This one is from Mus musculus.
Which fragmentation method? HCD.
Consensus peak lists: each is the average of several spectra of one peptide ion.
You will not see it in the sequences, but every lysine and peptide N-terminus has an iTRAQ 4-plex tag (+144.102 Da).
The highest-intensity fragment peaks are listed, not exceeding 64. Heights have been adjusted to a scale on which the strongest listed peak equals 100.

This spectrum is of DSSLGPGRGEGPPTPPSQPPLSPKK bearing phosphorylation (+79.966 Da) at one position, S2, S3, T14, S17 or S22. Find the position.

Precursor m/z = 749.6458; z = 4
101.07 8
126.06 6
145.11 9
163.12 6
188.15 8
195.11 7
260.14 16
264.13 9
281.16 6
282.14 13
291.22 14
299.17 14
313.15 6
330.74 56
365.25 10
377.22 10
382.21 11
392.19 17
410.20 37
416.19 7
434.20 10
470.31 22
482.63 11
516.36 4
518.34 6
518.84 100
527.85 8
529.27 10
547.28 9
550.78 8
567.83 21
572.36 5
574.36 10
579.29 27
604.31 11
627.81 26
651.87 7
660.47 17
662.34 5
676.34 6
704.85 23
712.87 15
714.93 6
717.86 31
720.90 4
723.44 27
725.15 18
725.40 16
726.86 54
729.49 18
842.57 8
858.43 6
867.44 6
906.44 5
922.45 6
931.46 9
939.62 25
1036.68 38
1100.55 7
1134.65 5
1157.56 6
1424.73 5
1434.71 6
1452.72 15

With the modification on S22 there is a fit to y7²⁺ at 567.83, b17²⁺ at 867.44 and b18²⁺ at 931.46; with it on S17 there is not. The assignment to S22 agrees with y7²⁺ at 567.83, b14²⁺ at 726.86 and b14 at 1452.72, while the assignment to T14 does not. What is seen for b11²⁺ at 579.29, b12²⁺ at 627.81 and b14²⁺ at 726.86 fits S22 and does not fit S3. The site turns out to be S22: DSSLGPGRGEGPPTPPSQPPLS[+79.9663]PKK.

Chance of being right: 99%
Labelled peaks: y7-H3PO4²⁺ (518.84) | y3²⁺ (330.74) | b14²⁺ (726.86) | y7-H3PO4 (1036.68) | int(PPSQ) (410.20) | b14-H2O²⁺ (717.86) | y11-H3PO4²⁺ (723.44) | b11²⁺ (579.29) | b12²⁺ (627.81) | y6-H3PO4 (939.62) | y6-H3PO4²⁺ (470.31) | y7²⁺ (567.83) | y4-H3PO4 (729.49) | parent-H3PO4⁴⁺ (725.15) | y3 (660.47) | parent-H3PO4⁴⁺ 13C (725.40) | b1 (260.14) | b14 (1452.72) | y1 (291.22) | int(PPS) (282.14) | b5 (604.31) | b4-H2O (529.27) | y4-H3PO4²⁺ (365.25) | b3 (434.20) | int(PPS-H2O) (264.13) | b4 (547.28) | b18²⁺ (931.46) | whole tag (145.11) | immonium Q (101.07) | y5-H3PO4 (842.57) | b10²⁺ (550.78) | b3-H2O (416.19) | int(PP) (195.11) | b10 (1100.55) | b11 (1157.56) | int(PSQ) (313.15) | b17-H2O²⁺ (858.43) | b14-H2O (1434.71) | b17²⁺ (867.44) | b13²⁺ (676.34) | b18-H2O²⁺ (922.45) | a14 (1424.73) | y7 (1134.65)